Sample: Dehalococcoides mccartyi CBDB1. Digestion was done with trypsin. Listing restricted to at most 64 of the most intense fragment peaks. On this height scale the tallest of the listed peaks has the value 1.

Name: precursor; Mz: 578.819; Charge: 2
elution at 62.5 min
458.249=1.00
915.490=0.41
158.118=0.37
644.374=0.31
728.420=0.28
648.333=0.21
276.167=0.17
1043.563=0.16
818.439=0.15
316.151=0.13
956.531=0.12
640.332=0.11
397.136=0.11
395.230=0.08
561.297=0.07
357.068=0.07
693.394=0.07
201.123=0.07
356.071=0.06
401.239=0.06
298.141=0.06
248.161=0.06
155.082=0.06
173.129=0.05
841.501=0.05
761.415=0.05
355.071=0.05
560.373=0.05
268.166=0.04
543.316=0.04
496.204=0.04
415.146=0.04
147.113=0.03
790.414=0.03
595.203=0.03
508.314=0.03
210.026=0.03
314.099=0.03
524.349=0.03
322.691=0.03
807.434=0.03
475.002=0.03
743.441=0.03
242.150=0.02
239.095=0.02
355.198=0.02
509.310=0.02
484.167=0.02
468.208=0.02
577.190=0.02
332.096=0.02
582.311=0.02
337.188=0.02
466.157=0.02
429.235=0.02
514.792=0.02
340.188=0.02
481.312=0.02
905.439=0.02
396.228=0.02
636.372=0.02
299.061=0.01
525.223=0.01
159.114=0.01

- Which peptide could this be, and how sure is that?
  AGIPGISGLDTR
Match probability: 0.99

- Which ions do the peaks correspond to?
  internal-PG: 155.082
b3: 242.150
internal-GIP: 268.166
y2: 276.167
internal-PGIS: 355.198
b5: 396.228
y9²⁺: 458.249
a6: 481.312
b6: 509.310
y10²⁺: 514.792
y5: 561.297
y6: 648.333
y7: 761.415
y8: 818.439
y9: 915.490
Probably mixed in: ISDIPEIIEK, 2+, precursor 578.83. Ions: y1 147.113, b2 201.123, b3 316.151, b4 429.235, y6 728.420, y7 841.501, y8 956.531, y9 1043.563